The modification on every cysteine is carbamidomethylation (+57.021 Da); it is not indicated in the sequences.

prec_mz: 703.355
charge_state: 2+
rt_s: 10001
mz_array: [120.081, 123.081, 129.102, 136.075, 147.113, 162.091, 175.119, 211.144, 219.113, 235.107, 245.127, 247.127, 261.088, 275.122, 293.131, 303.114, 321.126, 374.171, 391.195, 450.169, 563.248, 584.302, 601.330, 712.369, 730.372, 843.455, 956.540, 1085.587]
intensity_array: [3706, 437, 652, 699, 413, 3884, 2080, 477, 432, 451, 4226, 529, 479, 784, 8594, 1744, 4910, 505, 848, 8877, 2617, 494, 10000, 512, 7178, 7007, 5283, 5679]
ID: [Delta:H(2)C(2)]-FM[Oxidation]ELLEPLSER
Probability correct: 0.90
Competing matches: none
PTMs: an acetaldehyde adduct on the N-terminus and oxidation on M2; Intensity explained: 83%; Cleavages seen: 7 of 10; Precursor neutral mass: 1404.695 Da; Order taken from the database: F1-M2, P7-L8, S9-E10
Annotation:
175.12	y1
391.20	y3
601.33	y5
730.37	y6
843.46	y7
956.54	y8
1085.59	y9
321.13	b2
450.17	b3
563.25	b4
584.30	y5-NH3
303.11	b2-H2O
293.13	a2
211.14	internal PL
120.08	imm F

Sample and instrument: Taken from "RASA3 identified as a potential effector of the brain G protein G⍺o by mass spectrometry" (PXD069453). This one is from Mus musculus. Whole brain lysate pretreated with GDP or GTPγS; anti-Gαo or control IgG crosslinked-bead IP; short SDS-PAGE gel plug, in-gel trypsin digestion; nanoACQUITY UPLC C18, Q Exactive Plus DDA HCD. Experimental condition: material: whole brain lysate immunoprecipitate; treatment: anti-Gαo IP, GDP; dose: 100 µM nucleotide; extract: gel plug in-gel tryptic digest. Protease used: trypsin. Data acquired on Q Exactive Plus.